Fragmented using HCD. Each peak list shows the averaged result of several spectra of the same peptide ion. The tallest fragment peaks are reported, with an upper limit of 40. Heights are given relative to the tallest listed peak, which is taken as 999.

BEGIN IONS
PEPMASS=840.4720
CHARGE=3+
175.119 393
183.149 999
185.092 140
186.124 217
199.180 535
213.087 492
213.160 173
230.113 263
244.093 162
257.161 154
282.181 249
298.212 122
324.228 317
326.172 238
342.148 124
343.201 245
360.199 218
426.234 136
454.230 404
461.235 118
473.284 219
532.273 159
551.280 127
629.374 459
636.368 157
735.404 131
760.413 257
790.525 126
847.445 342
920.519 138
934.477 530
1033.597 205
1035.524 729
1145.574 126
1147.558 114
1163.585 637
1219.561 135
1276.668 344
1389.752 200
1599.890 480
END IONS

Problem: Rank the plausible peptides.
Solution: {"LPDQPLAGKPILIQTSSMGVIGGAR": "99%"}

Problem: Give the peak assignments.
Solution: y1 (175.119), a2 (183.149), int PD-CO (185.092), int GK (186.124), int PD (213.087), int VI (213.160), int QT (230.113), int DQ (244.093), int AGK (257.161), int PLA (282.181), int PIL (324.228), b3 (326.172), int IQT (343.201), y4 (360.199), a4 (426.234), b4 (454.230), y5 (473.284), b5 (551.280), y7 (629.374), b7 (735.404), y8 (760.413), y9 (847.445), b9 (920.519), y10 (934.477), y21++ (1033.597), y11 (1035.524), y12-H2O (1145.574), y12 (1163.585), y13 (1276.668), y14 (1389.752), y16 (1599.890)